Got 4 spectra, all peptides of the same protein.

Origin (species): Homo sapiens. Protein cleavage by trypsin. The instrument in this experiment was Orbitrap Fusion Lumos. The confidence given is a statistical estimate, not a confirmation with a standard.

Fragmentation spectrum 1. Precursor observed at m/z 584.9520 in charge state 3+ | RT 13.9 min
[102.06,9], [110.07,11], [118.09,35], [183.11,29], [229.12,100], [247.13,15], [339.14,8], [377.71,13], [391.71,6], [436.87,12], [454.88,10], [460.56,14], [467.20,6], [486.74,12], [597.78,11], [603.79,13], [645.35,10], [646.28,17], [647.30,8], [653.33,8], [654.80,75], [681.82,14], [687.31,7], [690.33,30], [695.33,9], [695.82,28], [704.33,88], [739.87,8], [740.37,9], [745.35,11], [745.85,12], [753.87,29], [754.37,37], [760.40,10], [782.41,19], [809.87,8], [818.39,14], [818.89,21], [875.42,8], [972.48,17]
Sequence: NSHQNKGHYQNVVEV
Reliability: 99%
Competing matches: nothing close
Fragment annotation: 102.06 (imm. E), 110.07 (imm. H), 118.09 (y1), 229.12 (y2-H2O), 247.13 (y2), 339.14 (b3), 467.20 (b4), 597.78 (b10^2+), 646.28 (b11-NH3^2+), 654.80 (b11^2+), 695.33 (b12-H2O^2+), 695.82 (b12-NH3^2+), 704.33 (b12^2+), 745.35 (b13-NH3^2+), 745.85 (b13-NH3^2+ 13C), 753.87 (b13^2+), 754.37 (b13^2+ 13C), 809.87 (b14-NH3^2+), 818.39 (b14^2+), 818.89 (b14^2+ 13C)

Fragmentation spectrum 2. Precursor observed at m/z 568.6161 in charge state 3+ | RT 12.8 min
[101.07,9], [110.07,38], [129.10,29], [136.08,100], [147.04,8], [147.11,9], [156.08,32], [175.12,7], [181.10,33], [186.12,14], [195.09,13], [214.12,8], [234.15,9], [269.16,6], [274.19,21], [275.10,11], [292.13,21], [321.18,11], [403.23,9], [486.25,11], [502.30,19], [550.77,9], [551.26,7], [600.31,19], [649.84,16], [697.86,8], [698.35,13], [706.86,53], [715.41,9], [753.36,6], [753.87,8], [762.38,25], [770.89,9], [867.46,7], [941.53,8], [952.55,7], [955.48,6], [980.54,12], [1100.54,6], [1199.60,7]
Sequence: YQNVVEVREEHSSK
Reliability: 99%
Competing matches: nothing close
Fragment annotation: 101.07 (imm. Q), 110.07 (imm. H), 129.10 (y1-H2O), 136.08 (imm. Y), 147.11 (y1), 186.12 (int(NV-CO)), 214.12 (int(NV)), 234.15 (y2), 275.10 (b2-NH3), 292.13 (b2), 321.18 (y3), 486.25 (y8^2+), 550.77 (y9^2+), 600.31 (y10^2+), 649.84 (y11^2+), 697.86 (y12-H2O^2+), 698.35 (y12-NH3^2+), 706.86 (y12^2+), 762.38 (y13-NH3^2+), 770.89 (y13^2+), 1100.54 (y9), 1199.60 (y10)

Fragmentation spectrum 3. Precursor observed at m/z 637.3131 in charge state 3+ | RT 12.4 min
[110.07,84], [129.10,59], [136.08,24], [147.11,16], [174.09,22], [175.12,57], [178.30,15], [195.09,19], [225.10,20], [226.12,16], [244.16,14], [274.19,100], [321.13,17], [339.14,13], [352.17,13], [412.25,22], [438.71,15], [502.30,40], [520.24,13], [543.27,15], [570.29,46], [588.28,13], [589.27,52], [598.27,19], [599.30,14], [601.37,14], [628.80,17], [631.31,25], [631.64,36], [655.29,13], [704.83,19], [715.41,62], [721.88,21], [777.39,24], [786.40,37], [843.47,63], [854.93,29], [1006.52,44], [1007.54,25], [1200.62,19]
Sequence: NSHQ[Deamidated]NKGHYQNVVEVR
Reliability: 90%
Competing matches: NSHQN[Deamidated]KGHYQNVVEVR (5%)
Fragment annotation for the leading candidate: 110.07 (imm. H), 136.08 (imm. Y), 174.09 (a2), 175.12 (y1), 195.09 (int(GH)), 225.10 (int(SH)), 274.19 (y2), 321.13 (b3-H2O), 339.14 (b3), 502.30 (y4), 570.29 (y14^3+), 589.27 (b10-H2O^2+), 598.27 (b10^2+), 599.30 (y15^3+), 601.37 (y5), 631.31 (prec-H2O^3+), 631.64 (prec-NH3^3+), 655.29 (b11^2+), 704.83 (b12^2+), 715.41 (y6), 721.88 (y12^2+), 777.39 (y13-H2O^2+), 786.40 (y13^2+), 843.47 (y7), 854.93 (y14^2+), 1200.62 (y10)

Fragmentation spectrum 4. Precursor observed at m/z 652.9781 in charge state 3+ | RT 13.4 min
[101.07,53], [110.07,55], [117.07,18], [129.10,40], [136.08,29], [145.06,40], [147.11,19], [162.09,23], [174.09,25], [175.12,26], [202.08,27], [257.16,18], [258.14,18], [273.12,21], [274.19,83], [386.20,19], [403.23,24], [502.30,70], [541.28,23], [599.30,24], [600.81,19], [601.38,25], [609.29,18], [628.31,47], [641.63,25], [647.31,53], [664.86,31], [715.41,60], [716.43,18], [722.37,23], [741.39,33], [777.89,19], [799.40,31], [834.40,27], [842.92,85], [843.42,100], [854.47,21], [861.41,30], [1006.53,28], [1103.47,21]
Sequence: SGQSTNREQDLLSHEQK
Reliability: 90%
Competing matches: nothing close
Fragment annotation: 101.07 (imm. Q), 110.07 (imm. H), 117.07 (a2), 129.10 (y1-H2O), 145.06 (b2), 147.11 (y1), 257.16 (y2-H2O), 258.14 (y2-NH3), 273.12 (b3), 386.20 (y3-H2O), 541.28 (y4), 628.31 (y5), 647.31 (prec-NH3^3+), 741.39 (y6), 799.40 (y13^2+), 834.40 (y14-NH3^2+), 842.92 (y14^2+), 843.42 (y14^2+ 13C), 854.47 (y7), 1103.47 (b10)

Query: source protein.
Semenogelin-1 (SEMG1, P04279).

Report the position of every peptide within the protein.
NSHQNKGHYQNVVEV (212-226), NSHQNKGHYQNVVEVR (212-227), YQNVVEVREEHSSK (220-233), SGQSTNREQDLLSHEQK (407-423).

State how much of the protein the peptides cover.
Coverage = 39/462 residues = 8%.